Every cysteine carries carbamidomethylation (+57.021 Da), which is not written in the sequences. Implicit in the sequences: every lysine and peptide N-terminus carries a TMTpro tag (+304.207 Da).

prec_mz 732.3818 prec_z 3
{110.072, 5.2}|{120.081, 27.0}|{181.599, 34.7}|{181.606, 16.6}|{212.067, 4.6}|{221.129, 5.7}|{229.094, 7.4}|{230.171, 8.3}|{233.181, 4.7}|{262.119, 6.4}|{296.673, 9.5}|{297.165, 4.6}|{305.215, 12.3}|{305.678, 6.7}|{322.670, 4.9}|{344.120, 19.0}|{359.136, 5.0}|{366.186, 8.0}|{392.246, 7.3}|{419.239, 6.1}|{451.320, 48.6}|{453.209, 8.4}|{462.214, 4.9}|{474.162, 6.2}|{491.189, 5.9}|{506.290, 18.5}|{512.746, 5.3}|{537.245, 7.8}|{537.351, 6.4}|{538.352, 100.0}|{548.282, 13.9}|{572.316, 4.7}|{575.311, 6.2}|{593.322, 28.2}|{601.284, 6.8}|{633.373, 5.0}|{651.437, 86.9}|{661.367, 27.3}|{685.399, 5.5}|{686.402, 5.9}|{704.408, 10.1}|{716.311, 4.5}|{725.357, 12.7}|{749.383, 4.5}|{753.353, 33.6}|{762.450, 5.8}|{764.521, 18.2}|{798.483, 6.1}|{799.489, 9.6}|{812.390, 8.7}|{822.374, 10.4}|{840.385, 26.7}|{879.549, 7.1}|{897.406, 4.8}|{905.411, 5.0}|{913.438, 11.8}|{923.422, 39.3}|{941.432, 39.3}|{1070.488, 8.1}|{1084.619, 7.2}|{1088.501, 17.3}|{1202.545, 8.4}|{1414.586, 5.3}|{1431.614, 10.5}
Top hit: SNSCSTFNNDILSK
Certainty: 99%
Mods: only the fixed ones
Formula: C80[13C]14H153N21[15N]4O32S
Explained intensity: 68%
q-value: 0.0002
Source protein: Nuclear receptor coactivator 7 (Ncoa7, Q6DFV7)
Location: 915-928
Precursor neutral mass: 2194.124 Da
Residues whose order the peaks leave open: none
Identified fragments: imm. F 120.081 | internal NN 229.094 | internal FN 262.119 | whole tag 305.215 | internal NND 344.120 | b1+ 392.246 | y1+ 451.320 | internal FNND 491.189 | b2+ 506.290 | y2+ 538.352 | b3-H2O+ 575.311 | b3+ 593.322 | y3+ 651.437 | a4+ 725.357 | b4+ 753.353 | y4+ 764.521 | a5+ 812.390 | b5-H2O+ 822.374 | b5+ 840.385 | y5+ 879.549 | a6+ 913.438 | b6-H2O+ 923.422 | b6+ 941.432 | b7-H2O+ 1070.488 | b7+ 1088.501 | b8+ 1202.545 | b10-NH3+ 1414.586 | b10+ 1431.614

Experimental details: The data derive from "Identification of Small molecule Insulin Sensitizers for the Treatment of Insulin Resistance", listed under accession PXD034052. Sampled organism(s): Mus musculus. The sample: multiplex: pooled TMTpro-16plex channels of mixed experimental conditions. Proteolysis: trypsin. Instrument used: Orbitrap Eclipse. Fragmentation used: HCD.